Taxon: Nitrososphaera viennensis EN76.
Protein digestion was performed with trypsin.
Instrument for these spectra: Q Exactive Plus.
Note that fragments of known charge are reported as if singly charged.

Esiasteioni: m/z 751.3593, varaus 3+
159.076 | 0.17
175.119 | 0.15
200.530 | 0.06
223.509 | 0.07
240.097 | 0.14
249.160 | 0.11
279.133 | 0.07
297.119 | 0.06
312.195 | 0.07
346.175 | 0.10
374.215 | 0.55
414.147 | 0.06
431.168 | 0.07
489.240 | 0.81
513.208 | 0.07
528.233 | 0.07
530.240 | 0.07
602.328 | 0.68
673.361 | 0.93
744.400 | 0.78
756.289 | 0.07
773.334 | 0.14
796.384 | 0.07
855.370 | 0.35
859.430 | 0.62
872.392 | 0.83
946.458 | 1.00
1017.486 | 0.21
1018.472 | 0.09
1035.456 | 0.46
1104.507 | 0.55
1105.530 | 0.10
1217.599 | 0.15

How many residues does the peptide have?
Residue count: 22.

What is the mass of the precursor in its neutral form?
2251.056 Da, from (m/z − 1.00728) × 3.

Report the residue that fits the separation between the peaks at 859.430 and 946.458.
The observed gap, 87.028, agrees with the residue mass of serine (S), 87.032.

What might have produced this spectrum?
1. MGGANVENVYLSASDAAIDQAR (99%)

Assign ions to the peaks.
y9 946.458, y6 673.361, b9 872.392, y4 489.240, y7 744.400, y5 602.328, y8 859.430, y11 1104.507, y3 374.215, b10 1035.456, b9-17 855.370, y10 1017.486, internal SA 159.076, y12 1217.599, y1 175.119, b8 773.334, b6 530.240, b6-17 513.208, b8-17 756.289, b5 431.168, b5-17 414.147

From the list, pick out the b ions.
b5, b6, b8, b9 and b10.